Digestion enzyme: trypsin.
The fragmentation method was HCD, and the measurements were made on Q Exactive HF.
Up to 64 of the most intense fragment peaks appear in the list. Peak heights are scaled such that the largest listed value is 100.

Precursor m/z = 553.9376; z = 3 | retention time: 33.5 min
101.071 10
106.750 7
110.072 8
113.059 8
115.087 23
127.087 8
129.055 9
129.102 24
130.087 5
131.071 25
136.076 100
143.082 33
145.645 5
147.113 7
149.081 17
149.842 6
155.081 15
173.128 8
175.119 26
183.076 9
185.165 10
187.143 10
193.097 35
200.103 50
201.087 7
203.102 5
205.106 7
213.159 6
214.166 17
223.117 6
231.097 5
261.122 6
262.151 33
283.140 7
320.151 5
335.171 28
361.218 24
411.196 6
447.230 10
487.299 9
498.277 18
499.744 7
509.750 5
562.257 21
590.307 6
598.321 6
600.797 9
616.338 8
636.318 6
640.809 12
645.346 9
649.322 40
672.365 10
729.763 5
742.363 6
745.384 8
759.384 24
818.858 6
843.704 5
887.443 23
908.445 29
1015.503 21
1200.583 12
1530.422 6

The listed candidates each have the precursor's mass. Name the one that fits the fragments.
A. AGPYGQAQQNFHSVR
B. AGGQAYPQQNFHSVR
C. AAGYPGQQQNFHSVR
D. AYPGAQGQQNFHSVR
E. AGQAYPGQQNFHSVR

Answer: C

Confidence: high, 99%
Peak labels:
| m/z | ion |
|---|---|
| 101.071 | immonium Q |
| 110.072 | immonium H |
| 115.087 | a2 |
| 127.087 | internal PG-28 |
| 136.076 | immonium Y |
| 143.082 | b2 |
| 155.081 | internal PG |
| 175.119 | y1 |
| 200.103 | b3 |
| 261.122 | internal YP |
| 283.140 | internal PGQ |
| 361.218 | y3 |
| 411.196 | internal PGQQ |
| 498.277 | y4 |
| 499.744 | y8-17(2+) |
| 600.797 | y10(2+) |
| 640.809 | y11-17(2+) |
| 645.346 | y5 |
| 649.322 | y11(2+) |
| 742.363 | y6-17 |
| 759.384 | y6 |
| 887.443 | y7 |
| 1015.503 | y8 |
| 1200.583 | y10 |